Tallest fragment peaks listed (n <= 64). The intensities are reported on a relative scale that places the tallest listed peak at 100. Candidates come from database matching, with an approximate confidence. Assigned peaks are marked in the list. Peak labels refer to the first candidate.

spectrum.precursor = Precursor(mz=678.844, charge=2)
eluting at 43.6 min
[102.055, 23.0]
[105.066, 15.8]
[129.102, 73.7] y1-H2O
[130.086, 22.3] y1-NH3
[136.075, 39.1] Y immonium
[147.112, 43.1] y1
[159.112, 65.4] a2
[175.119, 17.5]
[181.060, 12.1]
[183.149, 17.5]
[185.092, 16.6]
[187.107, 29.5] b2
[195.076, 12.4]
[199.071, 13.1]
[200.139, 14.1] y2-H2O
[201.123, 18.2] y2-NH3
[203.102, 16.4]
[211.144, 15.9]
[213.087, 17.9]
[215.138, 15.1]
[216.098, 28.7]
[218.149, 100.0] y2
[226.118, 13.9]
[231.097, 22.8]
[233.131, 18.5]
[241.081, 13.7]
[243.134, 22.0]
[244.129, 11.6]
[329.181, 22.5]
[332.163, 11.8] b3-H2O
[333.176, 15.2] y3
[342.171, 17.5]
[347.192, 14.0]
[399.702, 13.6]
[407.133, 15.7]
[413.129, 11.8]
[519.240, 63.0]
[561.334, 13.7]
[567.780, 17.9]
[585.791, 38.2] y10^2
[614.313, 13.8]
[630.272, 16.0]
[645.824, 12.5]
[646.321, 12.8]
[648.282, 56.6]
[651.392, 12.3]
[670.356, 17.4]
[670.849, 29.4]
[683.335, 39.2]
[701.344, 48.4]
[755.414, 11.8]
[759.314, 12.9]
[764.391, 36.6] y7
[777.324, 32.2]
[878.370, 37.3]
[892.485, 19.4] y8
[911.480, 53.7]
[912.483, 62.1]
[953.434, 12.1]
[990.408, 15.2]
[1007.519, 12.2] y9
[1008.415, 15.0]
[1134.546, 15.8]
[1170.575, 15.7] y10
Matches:
- SVYDKGNIFDAK, 0.99
Modifications: none; Calculated mass: 1355.6721 Da; Bond coverage: 7 of 11; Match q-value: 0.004; Residues the ladder does not order: S1-V2, G6-F9

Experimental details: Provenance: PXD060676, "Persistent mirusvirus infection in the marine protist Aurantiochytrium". Recorded for this sample: organism: Aurantiochytrium limacinum; strain: ATCC MYA-1381. The proteins underwent trypsin digestion. Acquired on Orbitrap Fusion Lumos with HCD.